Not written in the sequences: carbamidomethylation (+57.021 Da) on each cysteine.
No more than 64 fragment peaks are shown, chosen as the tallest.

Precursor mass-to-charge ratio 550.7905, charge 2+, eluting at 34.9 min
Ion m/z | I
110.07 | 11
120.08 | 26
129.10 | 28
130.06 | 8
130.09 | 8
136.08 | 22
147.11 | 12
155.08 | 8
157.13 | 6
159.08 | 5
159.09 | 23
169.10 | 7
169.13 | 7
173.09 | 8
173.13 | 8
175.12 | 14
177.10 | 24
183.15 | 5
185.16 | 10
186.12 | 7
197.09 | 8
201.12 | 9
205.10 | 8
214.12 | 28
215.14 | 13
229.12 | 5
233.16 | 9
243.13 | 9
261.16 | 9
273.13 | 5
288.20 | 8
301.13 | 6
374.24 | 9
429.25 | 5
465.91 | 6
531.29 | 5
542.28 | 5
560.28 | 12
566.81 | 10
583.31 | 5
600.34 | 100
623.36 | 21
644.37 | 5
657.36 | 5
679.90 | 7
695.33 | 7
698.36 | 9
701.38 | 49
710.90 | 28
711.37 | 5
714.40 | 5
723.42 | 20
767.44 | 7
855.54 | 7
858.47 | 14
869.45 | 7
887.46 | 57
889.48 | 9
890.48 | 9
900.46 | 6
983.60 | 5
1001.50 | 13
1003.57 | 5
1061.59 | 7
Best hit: VNWTPEINK
Probability correct: 99%
Precursor mass error: +0.2 ppm
From protein: Structural maintenance of chromosomes flexible hinge domain-containing protein 1 (SMCHD1, A6NHR9)
Location: 1093-1101
Neutral mass: 1099.566 Da
Order not fixed by the main ion series: P5-E6
Identified fragments: [(147.11, "y1"), (261.16, "y2"), (374.24, "y3"), (600.34, "y5"), (701.38, "y6"), (887.46, "y7"), (1001.50, "y8"), (214.12, "b2"), (129.10, "y1-H2O"), (130.09, "y1-NH3"), (583.31, "y5-NH3"), (869.45, "y7-H2O"), (197.09, "b2-NH3"), (186.12, "a2"), (542.28, "precursor-NH3^2"), (215.14, "EI-CO internal"), (243.13, "EI internal"), (273.13, "NW-CO internal"), (301.13, "NW internal"), (159.09, "imm W")]

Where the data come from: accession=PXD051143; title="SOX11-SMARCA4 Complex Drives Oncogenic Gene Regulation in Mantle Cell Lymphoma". The origin of the sample is Homo sapiens. Recorded for this sample: strain: JVM2; material: nuclear protein extract; genotype: BioID2-SOX11 fusion; treatment: doxycycline 0.1 ug/mL and biotin 50 uM; time: 24 h; extract: streptavidin pull-down of biotinylated proteins. Digest: trypsin. Acquired on Orbitrap Fusion Lumos with HCD.